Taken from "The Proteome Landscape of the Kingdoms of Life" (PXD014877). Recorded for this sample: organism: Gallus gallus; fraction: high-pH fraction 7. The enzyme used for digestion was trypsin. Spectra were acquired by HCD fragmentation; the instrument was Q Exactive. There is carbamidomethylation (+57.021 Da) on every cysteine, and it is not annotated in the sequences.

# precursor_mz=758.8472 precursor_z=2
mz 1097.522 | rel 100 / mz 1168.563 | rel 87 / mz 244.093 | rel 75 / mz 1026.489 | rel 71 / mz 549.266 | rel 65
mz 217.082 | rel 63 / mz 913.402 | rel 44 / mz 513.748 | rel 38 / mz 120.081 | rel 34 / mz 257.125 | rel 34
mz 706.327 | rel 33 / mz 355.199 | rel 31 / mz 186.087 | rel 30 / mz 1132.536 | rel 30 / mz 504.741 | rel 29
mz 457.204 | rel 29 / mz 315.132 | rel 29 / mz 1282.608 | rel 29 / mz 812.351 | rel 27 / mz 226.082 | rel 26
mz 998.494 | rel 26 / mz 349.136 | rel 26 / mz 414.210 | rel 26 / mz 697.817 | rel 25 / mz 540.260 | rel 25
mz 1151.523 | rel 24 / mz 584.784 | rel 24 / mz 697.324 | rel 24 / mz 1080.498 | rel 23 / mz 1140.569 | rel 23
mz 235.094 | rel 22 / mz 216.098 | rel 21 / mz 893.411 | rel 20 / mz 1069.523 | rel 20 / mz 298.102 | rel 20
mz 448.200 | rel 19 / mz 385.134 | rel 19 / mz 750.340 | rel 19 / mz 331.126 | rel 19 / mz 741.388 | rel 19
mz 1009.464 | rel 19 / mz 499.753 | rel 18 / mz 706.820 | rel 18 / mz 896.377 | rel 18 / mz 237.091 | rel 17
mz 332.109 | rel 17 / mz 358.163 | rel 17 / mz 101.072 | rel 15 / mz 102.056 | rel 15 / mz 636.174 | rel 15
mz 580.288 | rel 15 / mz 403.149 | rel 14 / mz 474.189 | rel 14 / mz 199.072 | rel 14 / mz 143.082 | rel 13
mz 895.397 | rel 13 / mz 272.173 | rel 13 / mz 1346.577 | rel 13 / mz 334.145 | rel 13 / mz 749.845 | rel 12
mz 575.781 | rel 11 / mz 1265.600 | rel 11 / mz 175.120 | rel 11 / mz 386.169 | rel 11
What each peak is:
- y2, 235.094
- y3, 349.136
- b3, 414.210
- b6, 697.324
- b7, 812.351
- b8, 913.402
- b8++, 457.204
- b9, 1026.489
- b9++, 513.748
- b10, 1097.522
- b10++, 549.266
- b11, 1168.563
- b11++, 584.784
- b12, 1282.608
- b13++, 706.327
- y2-H2O, 217.082
- y3-H2O, 331.126
- y3-NH3, 332.109
- y4-NH3, 403.149
- y5-NH3, 474.189
- b8-H2O, 895.397
- b8-NH3, 896.377
- b8-H2O++, 448.200
- b9-NH3, 1009.464
- b9-H2O++, 504.741
- b10-NH3, 1080.498
- b10-H2O++, 540.260
- b11-H2O++, 575.781
- b13-NH3++, 697.817
- a1, 101.072
- a9, 998.494
- a10, 1069.523
- a11, 1140.569
- parent-H2O++, 749.845
- parent-NH3++, 750.340
- internal-AA, 143.082
- internal-AN, 186.087
- internal-NE-CO, 216.098
- internal-NE-H2O, 226.082
- internal-NE, 244.093
- internal-AAN, 257.125
- internal-ANE, 315.132
- internal-AANE, 386.169
- imm. E, 102.056
Leading candidate: QERPGEDTLAANES (secure)
Mods: none | Chemical formula: C60H97N19O27 | Mass error: -0.2 ppm | Explained intensity: 78% | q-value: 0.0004